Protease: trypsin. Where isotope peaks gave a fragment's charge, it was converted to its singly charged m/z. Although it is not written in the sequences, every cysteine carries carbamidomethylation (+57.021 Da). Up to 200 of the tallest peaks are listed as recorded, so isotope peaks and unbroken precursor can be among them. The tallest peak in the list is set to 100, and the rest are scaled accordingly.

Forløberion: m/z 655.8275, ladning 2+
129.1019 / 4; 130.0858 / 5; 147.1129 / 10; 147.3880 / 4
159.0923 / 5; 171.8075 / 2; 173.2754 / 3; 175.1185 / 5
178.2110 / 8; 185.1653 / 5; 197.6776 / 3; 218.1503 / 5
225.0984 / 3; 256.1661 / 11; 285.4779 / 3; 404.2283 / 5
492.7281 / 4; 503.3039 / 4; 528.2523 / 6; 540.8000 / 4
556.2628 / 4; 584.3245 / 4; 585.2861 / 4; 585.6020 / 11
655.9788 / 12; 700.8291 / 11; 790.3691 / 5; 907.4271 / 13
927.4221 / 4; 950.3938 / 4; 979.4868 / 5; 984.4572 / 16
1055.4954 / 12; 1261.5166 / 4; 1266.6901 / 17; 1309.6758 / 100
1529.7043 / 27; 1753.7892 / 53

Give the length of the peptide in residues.
It has 13 residues.

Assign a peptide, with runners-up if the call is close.
AAIAGHDGN(deam)VWAK 90%

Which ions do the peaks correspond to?
y1 147.1129
y2 218.1503
y3 404.2283
y4 503.3039
y7 790.3691
y8 927.4221
y9 984.4572
y9²⁺ 492.7281
y10 1055.4954
y10²⁺ 528.2523
b3 256.1661
b10 907.4271
y1-H2O 129.1019
y1-NH3 130.0858
W immonium 159.0923